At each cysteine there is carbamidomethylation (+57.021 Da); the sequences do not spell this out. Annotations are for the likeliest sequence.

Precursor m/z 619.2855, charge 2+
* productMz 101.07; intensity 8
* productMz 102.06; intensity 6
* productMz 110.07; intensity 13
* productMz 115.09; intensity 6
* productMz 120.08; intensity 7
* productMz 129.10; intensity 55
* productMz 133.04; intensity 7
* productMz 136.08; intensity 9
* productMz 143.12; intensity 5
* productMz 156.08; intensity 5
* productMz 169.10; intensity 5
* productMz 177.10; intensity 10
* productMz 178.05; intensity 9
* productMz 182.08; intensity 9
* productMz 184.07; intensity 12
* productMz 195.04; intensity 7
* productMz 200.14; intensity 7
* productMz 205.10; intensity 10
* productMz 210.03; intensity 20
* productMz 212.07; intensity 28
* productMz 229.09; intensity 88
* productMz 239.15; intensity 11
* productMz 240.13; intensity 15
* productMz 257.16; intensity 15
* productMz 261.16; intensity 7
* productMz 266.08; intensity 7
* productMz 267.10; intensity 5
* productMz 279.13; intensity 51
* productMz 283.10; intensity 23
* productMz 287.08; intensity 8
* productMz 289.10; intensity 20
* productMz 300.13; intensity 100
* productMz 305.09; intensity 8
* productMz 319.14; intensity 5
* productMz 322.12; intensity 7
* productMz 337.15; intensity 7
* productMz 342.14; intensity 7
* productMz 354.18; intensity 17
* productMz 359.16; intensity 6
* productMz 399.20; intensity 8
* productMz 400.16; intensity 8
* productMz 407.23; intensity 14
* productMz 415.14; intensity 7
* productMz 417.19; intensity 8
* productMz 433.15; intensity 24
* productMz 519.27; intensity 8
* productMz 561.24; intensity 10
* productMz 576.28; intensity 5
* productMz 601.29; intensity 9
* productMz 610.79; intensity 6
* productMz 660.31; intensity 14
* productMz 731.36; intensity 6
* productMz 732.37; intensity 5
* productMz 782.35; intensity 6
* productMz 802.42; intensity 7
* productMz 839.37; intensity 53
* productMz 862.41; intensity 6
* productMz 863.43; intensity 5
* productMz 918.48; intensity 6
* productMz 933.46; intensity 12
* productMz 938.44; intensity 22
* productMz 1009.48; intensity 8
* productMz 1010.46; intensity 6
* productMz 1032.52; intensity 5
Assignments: {"imm. Q": 101.07, "imm. C(cam)": 133.04, "imm. Y": 136.08, "y1": 182.08, "b2-NH3": 212.07, "b2": 229.09, "QK internal": 257.16, "y2": 279.13, "b3-NH3": 283.10, "GSC-H2O internal": 287.08, "CQ internal": 289.10, "b3": 300.13, "GSC internal": 305.09, "b4": 399.20, "y3": 407.23, "CQK internal": 417.19, "GSCQ internal": 433.15, "y6": 782.35, "y7": 839.37, "y8": 938.44, "y9": 1009.48}
Rank 1: NNAVGSCQKPY
P(correct): 99%
Modified residues: only the fixed ones; Calculated monoisotopic mass: 1236.5557 Da; Precursor error: +0.6 ppm; Bond coverage: 7 of 10; From protein: 3-hydroxyisobutyryl-CoA hydrolase, mitochondrial (HIBCH, Q6NVY1); Organism: Homo sapiens; Observed mass: 1236.556 Da

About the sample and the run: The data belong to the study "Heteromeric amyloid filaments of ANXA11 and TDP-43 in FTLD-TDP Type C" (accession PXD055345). The material is from Homo sapiens. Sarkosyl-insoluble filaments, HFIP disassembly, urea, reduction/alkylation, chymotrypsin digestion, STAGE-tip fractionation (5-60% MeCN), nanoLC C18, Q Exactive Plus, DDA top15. Experimental condition: material: prefrontal cortex, sarkosyl-insoluble filament extract; clinical group: FTLD-TDP type C; extract: sarkosyl-insoluble, chymotrypsin digest; fraction: 1. Proteolysis: chymotrypsin. Instrument: Q Exactive Plus; fragmentation: HCD.